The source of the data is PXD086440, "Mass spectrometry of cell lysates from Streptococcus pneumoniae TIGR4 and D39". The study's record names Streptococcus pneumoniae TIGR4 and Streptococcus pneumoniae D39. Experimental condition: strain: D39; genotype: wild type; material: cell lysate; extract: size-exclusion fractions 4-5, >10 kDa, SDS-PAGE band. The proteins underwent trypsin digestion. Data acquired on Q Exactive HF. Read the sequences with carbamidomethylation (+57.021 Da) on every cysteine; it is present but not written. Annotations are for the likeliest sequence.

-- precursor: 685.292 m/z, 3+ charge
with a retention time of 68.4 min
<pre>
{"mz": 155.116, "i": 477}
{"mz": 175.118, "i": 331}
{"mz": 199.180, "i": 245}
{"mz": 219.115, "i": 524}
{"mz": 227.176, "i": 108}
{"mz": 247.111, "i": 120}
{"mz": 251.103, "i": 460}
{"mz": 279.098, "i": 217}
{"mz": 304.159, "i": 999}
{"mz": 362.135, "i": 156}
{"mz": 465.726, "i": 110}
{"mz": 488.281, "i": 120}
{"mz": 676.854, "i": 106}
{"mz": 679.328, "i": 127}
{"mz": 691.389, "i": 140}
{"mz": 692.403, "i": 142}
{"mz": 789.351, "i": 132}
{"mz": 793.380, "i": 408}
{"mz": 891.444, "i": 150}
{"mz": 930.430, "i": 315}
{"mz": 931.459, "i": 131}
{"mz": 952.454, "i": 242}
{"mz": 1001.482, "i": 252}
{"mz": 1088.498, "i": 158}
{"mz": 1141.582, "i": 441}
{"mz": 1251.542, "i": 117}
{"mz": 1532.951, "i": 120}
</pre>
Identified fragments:
304.16	y2
219.12	a2
251.10	int YS
793.38	y6
175.12	y1
930.43	y7
1001.48	y8
279.10	int DY
1088.50	y9
362.14	b3
679.33	y5
247.11	b2
465.73	y7^2
Match: M[Oxidation]VDYYDYSAHNIFDER
Conf.: 0.99
PTMs: oxidation on M1 | Monoisotopic mass: 2052.8524 Da | Explained intensity: 61% | Backbone bonds with an ion: 9 of 15 | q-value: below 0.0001 | Source protein: UDP-glucose 6-dehydrogenase (cps2K, Q9ZIH8) | Organism: Streptococcus pneumoniae | Precursor neutral mass: 2052.854 Da